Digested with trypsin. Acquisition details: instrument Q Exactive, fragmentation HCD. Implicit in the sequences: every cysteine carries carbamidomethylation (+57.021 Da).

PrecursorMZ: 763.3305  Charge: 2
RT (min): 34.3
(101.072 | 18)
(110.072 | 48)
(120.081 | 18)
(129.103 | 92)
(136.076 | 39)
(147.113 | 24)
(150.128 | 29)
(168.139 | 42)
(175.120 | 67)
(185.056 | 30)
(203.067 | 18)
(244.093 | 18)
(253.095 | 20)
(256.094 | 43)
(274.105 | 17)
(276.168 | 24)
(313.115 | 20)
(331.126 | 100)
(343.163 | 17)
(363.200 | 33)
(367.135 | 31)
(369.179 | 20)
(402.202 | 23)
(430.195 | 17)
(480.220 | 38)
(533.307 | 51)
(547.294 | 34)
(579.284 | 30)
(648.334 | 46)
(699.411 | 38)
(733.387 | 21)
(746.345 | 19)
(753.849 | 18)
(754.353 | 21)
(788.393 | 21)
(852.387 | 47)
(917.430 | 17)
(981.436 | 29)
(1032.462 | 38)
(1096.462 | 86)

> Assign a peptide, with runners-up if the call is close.
  DSAGVDEGM[+15.9949]N[+0.9840]GLSTR, probability 99%

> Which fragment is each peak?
{"331.126": "b4", "1096.462": "y10", "175.120": "y1", "533.307": "y5", "852.387": "y8", "648.334": "y6", "256.094": "b3-H2O", "1032.462": "y10-CH4SO", "363.200": "y3", "185.056": "b2-H2O", "981.436": "y9", "276.168": "y2", "402.202": "a5", "788.393": "y8-CH4SO", "313.115": "b4-H2O", "203.067": "b2", "274.105": "b3", "917.430": "y9-CH4SO", "343.163": "int AGVD", "430.195": "b5"}

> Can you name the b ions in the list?
b2, b3, b4 and b5.